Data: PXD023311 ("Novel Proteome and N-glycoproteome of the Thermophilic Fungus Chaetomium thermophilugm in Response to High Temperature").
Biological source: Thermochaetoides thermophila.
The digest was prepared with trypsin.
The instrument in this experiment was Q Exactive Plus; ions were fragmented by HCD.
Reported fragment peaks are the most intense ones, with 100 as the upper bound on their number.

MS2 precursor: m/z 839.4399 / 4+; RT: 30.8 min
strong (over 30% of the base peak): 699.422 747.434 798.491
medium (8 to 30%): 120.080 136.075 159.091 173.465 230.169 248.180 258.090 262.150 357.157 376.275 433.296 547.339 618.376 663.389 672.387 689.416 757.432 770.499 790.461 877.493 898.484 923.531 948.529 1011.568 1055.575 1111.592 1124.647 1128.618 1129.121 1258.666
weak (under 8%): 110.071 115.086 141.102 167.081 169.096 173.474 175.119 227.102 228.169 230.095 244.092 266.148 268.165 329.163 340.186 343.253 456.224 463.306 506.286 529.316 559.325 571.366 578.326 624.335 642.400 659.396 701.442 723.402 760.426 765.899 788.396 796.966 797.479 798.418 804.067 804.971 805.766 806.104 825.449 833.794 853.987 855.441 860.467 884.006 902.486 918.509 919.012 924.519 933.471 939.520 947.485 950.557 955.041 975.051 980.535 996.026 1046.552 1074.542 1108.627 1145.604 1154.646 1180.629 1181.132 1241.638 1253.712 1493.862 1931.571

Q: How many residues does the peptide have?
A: The peptide is 30 residues long.

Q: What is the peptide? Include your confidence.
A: (+229.16)-IVEAGVPC(+57.02)VVSAGNDGATGIFYASTAANGK(+229.16)
Est. probability: 0.99

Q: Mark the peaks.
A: immonium F = 120.080, immonium Y = 136.075, int. PC(+57.02)-CO = 230.095, intact tag = 230.169, int. DGA = 244.092, int. PC(+57.02) = 258.090, b_1 = 343.253, int. VPC(+57.02) = 357.157, y_1 = 376.275, y_2 = 433.296, int. VPC(+57.02)V = 456.224, y_3 = 547.339, b_3 = 571.366, y_4 = 618.376, b_4 = 642.400, y_5-NH3 = 672.387, y_5 = 689.416, b_5 = 699.422, a_6 = 770.499, y_6 = 790.461, b_6 = 798.491, y_7-NH3 = 860.467, y_7 = 877.493, y_8 = 948.529, b_8 = 1055.575, y_9 = 1111.592, b_9 = 1154.646, y_10-NH3 = 1241.638, b_10 = 1253.712, y_10 = 1258.666

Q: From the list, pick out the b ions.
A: b1, b3, b4, b5, b6, b8, b9 and b10.

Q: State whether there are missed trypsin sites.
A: No.

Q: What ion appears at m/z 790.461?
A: Assignment for m/z 790.461: y_6, i.e. the last 6 residues (TAANGK), charge 1+.

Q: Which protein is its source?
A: Serine-type endopeptidase-like protein (CTHT_0039850, G0S8P3, Chaetomium thermophilum), residues 292 to 321.